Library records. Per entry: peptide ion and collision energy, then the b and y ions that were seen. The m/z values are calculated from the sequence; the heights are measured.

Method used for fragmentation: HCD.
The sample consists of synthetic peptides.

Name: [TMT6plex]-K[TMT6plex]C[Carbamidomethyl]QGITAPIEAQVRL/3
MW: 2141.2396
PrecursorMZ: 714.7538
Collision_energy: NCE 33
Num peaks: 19
294.218 20 b1++
374.233 20 b2++
438.262 50 b3++
463.277 30 y8++
466.773 110 b4++
523.315 130 b5++
573.839 170 b6++
586.367 60 y5
609.357 180 b7++
657.884 10 b8++
715.410 999 y6
778.947 40 b10++
814.466 20 b11++
828.494 10 y7
878.495 10 b12++
925.547 80 y8
996.584 20 y9
1097.631 40 y10
1267.737 10 y12

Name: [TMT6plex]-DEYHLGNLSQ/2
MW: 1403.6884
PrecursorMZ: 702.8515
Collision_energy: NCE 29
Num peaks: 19
147.076 90 y1
234.108 150 y2
345.197 60 b1
347.193 20 y3
444.227 190 b5++
472.737 260 b6++
474.240 120 b2
518.257 20 y5
529.759 999 b7++
530.757 40 y9++
586.301 380 b8++
629.817 180 b9++
631.341 20 y6
637.303 230 b3
768.400 10 y7
774.362 230 b4
887.446 70 b5
944.468 30 b6
1058.510 30 b7

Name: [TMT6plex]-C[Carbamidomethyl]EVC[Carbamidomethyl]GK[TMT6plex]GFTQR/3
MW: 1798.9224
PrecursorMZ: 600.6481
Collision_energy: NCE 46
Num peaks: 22
175.119 979 y1
303.178 150 y2
390.201 519 b1
404.225 90 y3
483.290 10 y6++
511.801 50 y7++
519.243 999 b2
551.294 70 y4
591.816 60 y8++
596.815 150 b6++
608.315 220 y5
618.312 340 b3
625.325 250 b7++
641.350 50 y9++
698.859 40 b8++
705.872 40 y10++
749.383 20 b9++
778.343 150 b4
813.413 60 b10++
835.364 110 b5
1022.594 30 y7
1182.625 60 y8

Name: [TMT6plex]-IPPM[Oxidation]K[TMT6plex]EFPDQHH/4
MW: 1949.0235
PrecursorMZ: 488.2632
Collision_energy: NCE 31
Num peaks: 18
156.077 350 y1
293.136 80 y2
317.141 210 y5++
343.254 999 b1
390.675 30 y6++
421.194 90 y3
440.307 110 b2
521.330 450 b5++
536.221 110 y4
585.852 599 b6++
633.274 679 y5
633.825 70 y8++
659.386 100 b7++
707.343 20 y9++
765.426 10 b9++
780.342 70 y6
829.455 20 b10++
909.385 20 y7

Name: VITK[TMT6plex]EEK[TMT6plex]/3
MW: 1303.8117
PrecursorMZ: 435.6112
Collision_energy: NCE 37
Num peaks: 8
213.160 110 b2
314.207 30 b3
376.276 370 y1
496.313 280 y4++
505.318 180 y2
546.837 999 y5++
603.379 150 y6++
634.361 200 y3

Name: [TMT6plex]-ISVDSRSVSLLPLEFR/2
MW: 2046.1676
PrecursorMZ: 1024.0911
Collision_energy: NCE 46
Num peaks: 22
175.119 809 y1
322.187 999 y2
343.254 500 b1
430.286 420 b2
451.230 60 y3
529.355 140 b3
564.314 30 y4
580.837 80 y10++
637.369 60 b10++
644.382 529 b4
661.367 200 y5
693.911 30 b11++
702.404 70 y12++
731.414 80 b5
742.438 30 b12++
774.451 70 y6
887.535 60 y7
974.567 60 y8
1073.635 30 y9
1160.667 70 y10
1273.731 30 b10
1386.815 30 b11

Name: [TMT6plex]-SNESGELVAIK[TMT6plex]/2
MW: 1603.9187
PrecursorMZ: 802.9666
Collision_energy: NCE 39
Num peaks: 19
317.202 268 b1
376.276 999 y1
431.245 256 b2
489.360 451 y2
560.288 426 b3
560.397 743 y3
647.320 171 b4
659.465 280 y4
704.341 146 b5
772.549 195 y5
833.384 999 b6
901.592 24 y6
946.468 743 b7
958.613 110 y7
1045.536 512 b8
1116.573 475 b9
1174.688 49 y9
1229.657 158 b10
1288.731 37 y10

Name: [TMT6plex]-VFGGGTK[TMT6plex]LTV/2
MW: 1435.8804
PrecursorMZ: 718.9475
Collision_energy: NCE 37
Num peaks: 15
219.134 20 y2
329.239 999 b1
476.307 340 b2
533.328 110 b3
553.342 440 b7++
590.350 110 b4
609.884 350 b8++
660.408 260 b9++
689.476 130 y4
748.419 100 b6
790.524 70 y5
847.545 90 y6
904.567 100 y7
961.588 360 y8
1108.656 579 y9

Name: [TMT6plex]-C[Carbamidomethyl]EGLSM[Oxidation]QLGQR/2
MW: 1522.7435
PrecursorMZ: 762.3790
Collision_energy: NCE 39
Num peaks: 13
175.119 999 y1
303.178 80 y2
360.199 220 y3
390.201 759 b1
473.283 170 y4
519.243 699 b2
576.265 609 b3
601.342 220 y5
689.349 809 b4
748.377 270 y6
776.381 689 b5
1005.515 40 y9
1051.475 80 b7

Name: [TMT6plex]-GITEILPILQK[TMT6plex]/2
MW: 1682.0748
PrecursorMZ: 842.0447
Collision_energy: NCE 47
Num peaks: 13
287.192 779 b1
376.276 340 y1
400.276 380 b2
501.323 310 b3
504.334 170 y2
617.418 140 y3
630.366 999 b4
730.502 20 y4
743.450 290 b5
827.555 120 y5
856.534 120 b6
940.639 20 y6
953.587 10 b7

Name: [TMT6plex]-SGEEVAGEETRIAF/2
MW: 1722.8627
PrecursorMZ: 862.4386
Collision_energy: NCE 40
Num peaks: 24
166.086 100 y1
237.123 110 y2
317.202 330 b1
374.224 180 b2
503.266 420 b3
506.309 100 y4
607.356 659 y5
632.309 999 b4
687.839 300 b11++
731.377 679 b5
736.399 200 y6
744.381 80 b12++
779.899 70 b13++
802.414 490 b6
859.436 390 b7
865.441 50 y7
922.463 150 y8
988.478 410 b8
993.500 200 y9
1092.568 240 y10
1117.521 240 b9
1218.569 100 b10
1221.611 150 y11
1407.675 100 y13

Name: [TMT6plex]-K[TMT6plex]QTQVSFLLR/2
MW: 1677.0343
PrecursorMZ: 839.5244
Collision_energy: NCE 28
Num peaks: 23
175.119 999 y1
288.203 120 y2
401.287 90 y3
522.334 350 b5++
548.355 90 y4
565.850 839 b6++
587.428 450 b1
635.388 160 y5
639.385 929 b7++
695.927 879 b8++
715.487 190 b2
734.456 100 y6
752.469 370 b9++
816.534 120 b3
862.515 110 y7
944.593 250 b4
963.562 210 y8
1043.661 250 b5
1091.621 450 y9
1130.693 200 b6
1277.762 260 b7
1390.846 290 b8
1503.930 519 b9

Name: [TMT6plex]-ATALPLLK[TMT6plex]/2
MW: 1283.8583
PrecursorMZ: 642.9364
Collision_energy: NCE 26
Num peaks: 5
301.207 166 b1
376.276 166 y1
473.292 166 b3
586.376 833 b4
699.497 999 y4